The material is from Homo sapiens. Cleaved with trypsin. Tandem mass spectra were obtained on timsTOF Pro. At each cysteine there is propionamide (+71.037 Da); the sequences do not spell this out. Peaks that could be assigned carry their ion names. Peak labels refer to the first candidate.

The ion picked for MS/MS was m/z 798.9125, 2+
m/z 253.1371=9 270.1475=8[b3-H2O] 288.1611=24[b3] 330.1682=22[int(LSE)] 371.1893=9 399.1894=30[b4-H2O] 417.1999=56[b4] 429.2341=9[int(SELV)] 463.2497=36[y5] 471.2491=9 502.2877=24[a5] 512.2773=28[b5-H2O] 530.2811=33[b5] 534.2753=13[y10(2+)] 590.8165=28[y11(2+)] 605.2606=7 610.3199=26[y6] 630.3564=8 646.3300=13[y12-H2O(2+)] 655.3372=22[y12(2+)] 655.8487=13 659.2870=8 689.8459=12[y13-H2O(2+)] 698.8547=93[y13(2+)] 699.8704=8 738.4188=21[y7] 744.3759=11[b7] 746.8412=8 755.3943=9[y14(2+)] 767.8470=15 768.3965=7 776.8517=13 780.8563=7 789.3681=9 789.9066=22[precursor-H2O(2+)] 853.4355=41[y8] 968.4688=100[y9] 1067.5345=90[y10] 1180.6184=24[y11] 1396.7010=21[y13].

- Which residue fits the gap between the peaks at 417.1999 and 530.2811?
  Delta = 113.0812; match: leucine or isoleucine (L/I) (residue mass 113.0841).

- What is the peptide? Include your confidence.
  SLSELVDDKFGTGTK
How sure: firm

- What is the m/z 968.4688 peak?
  Ion: y9. m/z: 968.4688. Corresponds to the last 9 residues (DDKFGTGTK), charge 1+.